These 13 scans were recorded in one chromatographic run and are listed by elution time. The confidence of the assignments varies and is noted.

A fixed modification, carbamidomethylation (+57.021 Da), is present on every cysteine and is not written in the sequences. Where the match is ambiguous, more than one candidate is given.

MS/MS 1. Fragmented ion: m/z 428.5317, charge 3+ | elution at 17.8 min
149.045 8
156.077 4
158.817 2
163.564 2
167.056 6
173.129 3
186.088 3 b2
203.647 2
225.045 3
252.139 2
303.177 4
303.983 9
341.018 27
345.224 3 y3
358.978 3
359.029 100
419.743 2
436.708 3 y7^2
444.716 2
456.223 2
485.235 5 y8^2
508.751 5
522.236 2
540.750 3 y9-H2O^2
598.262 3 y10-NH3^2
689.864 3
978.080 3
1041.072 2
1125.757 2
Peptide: ANEPNHM(+15.99)ELGR (confidence 0.90)
Precursor mass error: +0.7 ppm | Bond coverage: 4 of 10 | Measured neutral mass: 1282.573 Da

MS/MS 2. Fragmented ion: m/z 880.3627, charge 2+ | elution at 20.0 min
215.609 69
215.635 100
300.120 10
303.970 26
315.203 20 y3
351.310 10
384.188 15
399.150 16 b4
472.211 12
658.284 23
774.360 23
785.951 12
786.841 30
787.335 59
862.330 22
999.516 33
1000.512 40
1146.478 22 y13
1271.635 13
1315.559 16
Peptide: GPEDSGAGGAGCGGAEDPAK (confidence 0.60)
Measured neutral mass: 1758.711 Da

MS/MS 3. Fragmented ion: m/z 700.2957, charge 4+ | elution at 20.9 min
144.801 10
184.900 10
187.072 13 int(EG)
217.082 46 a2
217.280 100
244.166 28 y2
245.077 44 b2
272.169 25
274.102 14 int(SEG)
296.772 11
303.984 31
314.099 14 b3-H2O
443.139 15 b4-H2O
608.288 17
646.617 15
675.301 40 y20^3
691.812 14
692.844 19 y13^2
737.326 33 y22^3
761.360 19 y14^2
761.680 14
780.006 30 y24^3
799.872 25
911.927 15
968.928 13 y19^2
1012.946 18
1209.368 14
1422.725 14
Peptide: DESEGAGESDGAGDHPEPSRETGDATPK (confidence 0.90)
Precursor mass error: -0.4 ppm | Bond coverage: 8 of 27 | Measured neutral mass: 2797.154 Da

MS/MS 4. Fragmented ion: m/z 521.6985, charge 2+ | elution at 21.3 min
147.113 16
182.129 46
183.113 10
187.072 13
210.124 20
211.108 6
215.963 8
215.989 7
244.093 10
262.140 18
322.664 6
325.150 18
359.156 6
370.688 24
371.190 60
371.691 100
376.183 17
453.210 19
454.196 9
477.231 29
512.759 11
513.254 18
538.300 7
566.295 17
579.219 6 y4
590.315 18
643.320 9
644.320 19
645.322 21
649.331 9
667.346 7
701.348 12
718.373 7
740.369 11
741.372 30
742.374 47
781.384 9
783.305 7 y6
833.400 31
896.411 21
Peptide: DGSGFDCER (confidence 0.90)
Precursor mass error: +0.3 ppm | Bond coverage: 2 of 8 | Measured neutral mass: 1041.382 Da

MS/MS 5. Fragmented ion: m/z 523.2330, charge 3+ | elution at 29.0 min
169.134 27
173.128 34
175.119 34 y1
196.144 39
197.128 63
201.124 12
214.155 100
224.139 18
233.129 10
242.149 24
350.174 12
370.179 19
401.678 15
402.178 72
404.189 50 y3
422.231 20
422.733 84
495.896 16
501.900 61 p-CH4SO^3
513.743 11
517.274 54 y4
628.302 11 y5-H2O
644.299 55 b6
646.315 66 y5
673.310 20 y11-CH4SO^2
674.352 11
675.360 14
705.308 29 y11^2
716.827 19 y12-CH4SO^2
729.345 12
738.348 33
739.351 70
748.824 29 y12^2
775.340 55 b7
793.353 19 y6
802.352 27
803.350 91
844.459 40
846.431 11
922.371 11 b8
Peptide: ASERAEMM(+15.99)ELNDR (confidence 0.99)
Precursor mass error: +0.3 ppm | Bond coverage: 8 of 12 | Measured neutral mass: 1566.677 Da

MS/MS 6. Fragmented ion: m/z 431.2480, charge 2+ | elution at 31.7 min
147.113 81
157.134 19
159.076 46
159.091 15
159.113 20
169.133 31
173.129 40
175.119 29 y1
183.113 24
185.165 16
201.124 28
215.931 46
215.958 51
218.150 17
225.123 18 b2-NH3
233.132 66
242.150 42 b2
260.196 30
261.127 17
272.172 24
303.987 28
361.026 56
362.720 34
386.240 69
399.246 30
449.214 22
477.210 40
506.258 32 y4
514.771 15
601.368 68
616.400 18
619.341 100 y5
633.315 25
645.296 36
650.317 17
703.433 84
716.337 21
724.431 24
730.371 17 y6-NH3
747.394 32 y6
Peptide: LQLTTER via the M+1 peak (confidence 0.85)
Bond coverage: 4 of 6 | Measured neutral mass: 860.481 Da (M+1 peak)

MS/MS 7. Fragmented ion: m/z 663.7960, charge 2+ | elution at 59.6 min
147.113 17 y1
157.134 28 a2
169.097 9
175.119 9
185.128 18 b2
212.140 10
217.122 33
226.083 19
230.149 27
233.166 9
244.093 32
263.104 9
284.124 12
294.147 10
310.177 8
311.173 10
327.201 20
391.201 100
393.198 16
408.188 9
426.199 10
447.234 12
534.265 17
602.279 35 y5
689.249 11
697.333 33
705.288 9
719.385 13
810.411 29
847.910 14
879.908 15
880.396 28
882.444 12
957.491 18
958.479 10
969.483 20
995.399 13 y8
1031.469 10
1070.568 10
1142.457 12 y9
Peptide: ALFDYDPNEDK (confidence 0.90)
Precursor mass error: -0.1 ppm | Bond coverage: 4 of 10 | Measured neutral mass: 1325.577 Da
Apparently also in the isolation window: TKPADEEM(+15.99)LFIYSHYK (3+), giving b2 230.149, y2 310.177, b3 327.201, y3 447.234, y4 534.265, y5 697.333, y6 810.411, b9 1031.469, y8 1070.568

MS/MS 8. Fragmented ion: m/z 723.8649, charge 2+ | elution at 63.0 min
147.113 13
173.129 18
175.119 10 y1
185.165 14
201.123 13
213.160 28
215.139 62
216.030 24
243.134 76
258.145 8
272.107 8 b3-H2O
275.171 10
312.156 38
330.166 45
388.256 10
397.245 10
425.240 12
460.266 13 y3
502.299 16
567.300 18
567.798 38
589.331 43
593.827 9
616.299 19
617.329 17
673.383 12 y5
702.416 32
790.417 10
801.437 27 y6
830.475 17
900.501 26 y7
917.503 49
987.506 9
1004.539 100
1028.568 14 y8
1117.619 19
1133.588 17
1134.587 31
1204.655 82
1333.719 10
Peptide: MSAEQVQNVWVR (confidence 0.90)
Precursor mass error: +4.6 ppm | Bond coverage: 6 of 11 | Measured neutral mass: 1445.715 Da
Apparently also in the isolation window: IESLSSQLSNLQK (2+), giving y1 147.113, b2 243.134, y2 275.171, b3 330.166, y3 388.256, y4 502.299, y5 589.331, y6 702.416, y7 830.475, y8 917.503, y9 1004.539, y10 1117.619, y11 1204.655

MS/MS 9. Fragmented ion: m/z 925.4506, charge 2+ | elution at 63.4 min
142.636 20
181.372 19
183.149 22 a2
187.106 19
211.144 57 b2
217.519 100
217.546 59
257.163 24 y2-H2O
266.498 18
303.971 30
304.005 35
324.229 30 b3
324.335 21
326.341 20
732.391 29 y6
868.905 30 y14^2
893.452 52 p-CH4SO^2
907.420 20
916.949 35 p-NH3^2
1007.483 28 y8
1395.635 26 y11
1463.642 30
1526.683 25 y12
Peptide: LPLMECVQM(+15.99)TQEVQK (confidence 0.90)
Precursor mass error: +4.5 ppm | Bond coverage: 6 of 14 | Measured neutral mass: 1848.887 Da

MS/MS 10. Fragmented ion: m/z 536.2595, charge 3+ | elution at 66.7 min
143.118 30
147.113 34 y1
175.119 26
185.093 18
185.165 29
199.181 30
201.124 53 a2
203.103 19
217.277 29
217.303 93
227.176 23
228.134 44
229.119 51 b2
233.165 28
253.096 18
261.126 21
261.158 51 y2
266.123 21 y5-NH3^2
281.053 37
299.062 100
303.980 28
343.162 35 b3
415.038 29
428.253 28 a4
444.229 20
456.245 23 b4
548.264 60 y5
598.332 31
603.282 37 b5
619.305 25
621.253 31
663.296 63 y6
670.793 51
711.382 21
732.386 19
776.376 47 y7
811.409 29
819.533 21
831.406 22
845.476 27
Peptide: LDNLM(+15.99)LDLDGTENK (confidence 0.99)
Precursor mass error: +0.7 ppm | Bond coverage: 9 of 13 | Measured neutral mass: 1605.757 Da

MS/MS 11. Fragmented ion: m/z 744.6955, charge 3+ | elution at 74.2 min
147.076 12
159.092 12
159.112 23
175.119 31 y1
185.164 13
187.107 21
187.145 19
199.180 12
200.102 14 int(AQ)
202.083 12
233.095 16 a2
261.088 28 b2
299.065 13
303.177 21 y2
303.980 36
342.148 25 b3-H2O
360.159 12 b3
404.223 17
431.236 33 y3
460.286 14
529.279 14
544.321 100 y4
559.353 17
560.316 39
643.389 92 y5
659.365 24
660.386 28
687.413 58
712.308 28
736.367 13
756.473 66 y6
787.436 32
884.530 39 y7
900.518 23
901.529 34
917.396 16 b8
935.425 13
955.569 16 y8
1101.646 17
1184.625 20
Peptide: EMVATQQEMNDAQLVLQQR (confidence 0.99)
Precursor mass error: -1.2 ppm | Bond coverage: 11 of 18 | Measured neutral mass: 2231.065 Da

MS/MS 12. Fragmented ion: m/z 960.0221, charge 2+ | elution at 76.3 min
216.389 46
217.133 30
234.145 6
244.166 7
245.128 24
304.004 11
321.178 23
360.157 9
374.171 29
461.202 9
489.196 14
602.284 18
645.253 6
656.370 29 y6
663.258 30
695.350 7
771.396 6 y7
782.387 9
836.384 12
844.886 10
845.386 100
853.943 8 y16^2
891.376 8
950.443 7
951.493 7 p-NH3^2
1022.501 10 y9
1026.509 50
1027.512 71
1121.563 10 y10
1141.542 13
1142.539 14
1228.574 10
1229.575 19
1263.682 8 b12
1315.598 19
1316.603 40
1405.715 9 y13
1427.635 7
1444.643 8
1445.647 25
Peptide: LVTSIGNIVNHDPIVGDR (confidence 0.90)
Precursor mass error: +1.3 ppm | Bond coverage: 6 of 17 | Measured neutral mass: 1918.030 Da
Apparently also in the isolation window: LDPFESSDPFSSSTVSSK (2+), giving y2 234.145, y3 321.178, b5 602.284, y8 782.387, b8 891.376, y10 1026.509, y12 1228.574, y13 1315.598, y14 1444.643

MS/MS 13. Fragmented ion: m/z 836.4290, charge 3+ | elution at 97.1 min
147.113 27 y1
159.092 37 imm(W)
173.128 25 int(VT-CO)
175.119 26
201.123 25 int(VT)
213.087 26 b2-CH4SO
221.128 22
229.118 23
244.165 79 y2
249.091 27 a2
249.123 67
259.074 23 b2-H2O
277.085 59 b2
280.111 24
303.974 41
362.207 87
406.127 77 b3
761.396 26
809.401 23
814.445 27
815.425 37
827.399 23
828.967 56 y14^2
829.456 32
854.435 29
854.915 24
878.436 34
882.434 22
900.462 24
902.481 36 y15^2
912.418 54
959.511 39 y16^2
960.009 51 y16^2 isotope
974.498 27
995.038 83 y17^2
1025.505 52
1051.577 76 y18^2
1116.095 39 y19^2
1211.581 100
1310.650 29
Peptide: M(+15.99)EEIANFPVRPSDVWIVTYPK (confidence 0.90)
Precursor mass error: +3.4 ppm | Bond coverage: 8 of 20 | Measured neutral mass: 2506.265 Da

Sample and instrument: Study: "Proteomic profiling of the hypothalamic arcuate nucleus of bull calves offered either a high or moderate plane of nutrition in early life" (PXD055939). Derived from Bos taurus. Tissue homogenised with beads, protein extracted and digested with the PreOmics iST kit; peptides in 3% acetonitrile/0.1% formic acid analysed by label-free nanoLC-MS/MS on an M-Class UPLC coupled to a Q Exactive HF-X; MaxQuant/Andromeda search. The sample was digested using trypsin. Fragmentation was done with HCD.